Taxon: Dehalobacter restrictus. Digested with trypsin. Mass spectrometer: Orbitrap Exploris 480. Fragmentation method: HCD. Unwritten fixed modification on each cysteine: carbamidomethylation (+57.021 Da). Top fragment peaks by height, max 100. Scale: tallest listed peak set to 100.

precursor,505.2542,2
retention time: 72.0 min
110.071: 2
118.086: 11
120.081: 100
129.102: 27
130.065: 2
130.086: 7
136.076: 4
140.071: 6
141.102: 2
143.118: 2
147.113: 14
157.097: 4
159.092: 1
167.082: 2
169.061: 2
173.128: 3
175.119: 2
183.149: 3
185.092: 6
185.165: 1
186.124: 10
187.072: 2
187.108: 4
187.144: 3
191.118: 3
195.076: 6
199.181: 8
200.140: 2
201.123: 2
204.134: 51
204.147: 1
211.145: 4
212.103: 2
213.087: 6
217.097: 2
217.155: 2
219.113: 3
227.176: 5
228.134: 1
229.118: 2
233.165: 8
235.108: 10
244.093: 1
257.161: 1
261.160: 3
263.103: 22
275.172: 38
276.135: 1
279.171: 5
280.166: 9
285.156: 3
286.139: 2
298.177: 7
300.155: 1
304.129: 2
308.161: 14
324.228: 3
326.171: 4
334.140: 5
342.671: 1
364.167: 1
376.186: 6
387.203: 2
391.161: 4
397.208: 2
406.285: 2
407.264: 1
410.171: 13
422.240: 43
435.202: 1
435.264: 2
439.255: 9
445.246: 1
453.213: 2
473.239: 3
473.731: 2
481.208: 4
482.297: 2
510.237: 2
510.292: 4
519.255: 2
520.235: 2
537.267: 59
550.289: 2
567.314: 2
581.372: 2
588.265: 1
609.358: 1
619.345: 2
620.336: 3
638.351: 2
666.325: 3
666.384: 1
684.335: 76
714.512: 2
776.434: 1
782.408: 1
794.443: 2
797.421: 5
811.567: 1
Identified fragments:
- 147.113: y1+ +K
- 204.134: y2+ +G
- 275.172: y3+ +A
- 422.240: y4+ +F
- 537.267: y5+ +D
- 684.335: y6+ +F
- 342.671: y6++
- 797.421: y7+ +I
- 213.087: b2+ +[Gln->pyro-Glu]-QT
- 326.171: b3+ +I
- 473.239: b4+ +F
- 588.265: b5+ +D
- 129.102: y1-H2O+
- 130.086: y1-NH3+
- 186.124: y2-H2O+
- 187.108: y2-NH3+
- 257.161: y3-H2O+
- 519.255: y5-H2O+
- 520.235: y5-NH3+
- 666.325: y6-H2O+
- 195.076: b2-H2O+
- 308.161: b3-H2O+
- 185.092: a2+
- 298.177: a3+
- 445.246: a4+
- 191.118: int FA-CO
- 219.113: int FA
- 233.165: int IF-CO
- 235.108: int FD-CO
- 261.160: int IF
- 263.103: int FD
- 276.135: int FAG
- 334.140: int DFA
- 376.186: int IFD
- 391.161: int DFAG
- 410.171: int FDF
- 481.208: int FDFA
- 120.081: immonium F
Match: [Gln->pyro-Glu]-QTIFDFAGK
P(correct): 0.99
Calculated monoisotopic mass: 1008.4916 Da
Precursor error: +2.2 ppm
Bond coverage: 7 of 8
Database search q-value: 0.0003